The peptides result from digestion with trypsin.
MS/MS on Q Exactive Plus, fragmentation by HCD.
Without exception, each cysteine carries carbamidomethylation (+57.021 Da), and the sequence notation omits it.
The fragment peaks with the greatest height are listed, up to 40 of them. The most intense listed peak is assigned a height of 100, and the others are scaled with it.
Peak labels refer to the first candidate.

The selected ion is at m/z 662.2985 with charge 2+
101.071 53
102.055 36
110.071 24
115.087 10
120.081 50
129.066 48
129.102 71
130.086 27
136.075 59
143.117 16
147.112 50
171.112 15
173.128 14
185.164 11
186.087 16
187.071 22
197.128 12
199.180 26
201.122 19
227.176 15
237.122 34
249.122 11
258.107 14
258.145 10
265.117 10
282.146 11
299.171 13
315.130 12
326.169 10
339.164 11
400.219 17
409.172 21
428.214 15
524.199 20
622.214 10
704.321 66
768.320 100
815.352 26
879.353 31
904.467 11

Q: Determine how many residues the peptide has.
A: The peptide has 12 residues.

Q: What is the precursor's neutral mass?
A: Evaluating 2 × (m/z − 1.00728) gives 1322.582 Da.

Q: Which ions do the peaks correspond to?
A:
y1+ +K 147.11
y3+ +M[Oxidation]D 409.17
y4+ +D 524.20
y6+ +PF 768.32
b2+ +GA 129.07
b3+ +Q[Deamidated] 258.11
b4+ +G 315.13
b5+ +L 428.21
y1-H2O+ 129.10
y1-NH3+ 130.09
y6-CH4SO+ 704.32
y7-NH3+ 879.35
a2+ 101.07
a5+ 400.22
int GL-CO 143.12
int GL 171.11
int Q[Deamidated]G 187.07
int GLQ 299.17
int PFDM[Oxidation]D 622.21
imm(F) 120.08

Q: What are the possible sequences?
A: GAQ[Deamidated]GLQPFDM[Oxidation]DK (0.99)

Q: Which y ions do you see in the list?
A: y1, y3, y4 and y6.

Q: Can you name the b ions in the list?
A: b2, b3, b4 and b5.

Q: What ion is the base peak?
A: What appears at m/z 768.320 is y6+, namely the last 6 residues (PFDMDK), charge 1+.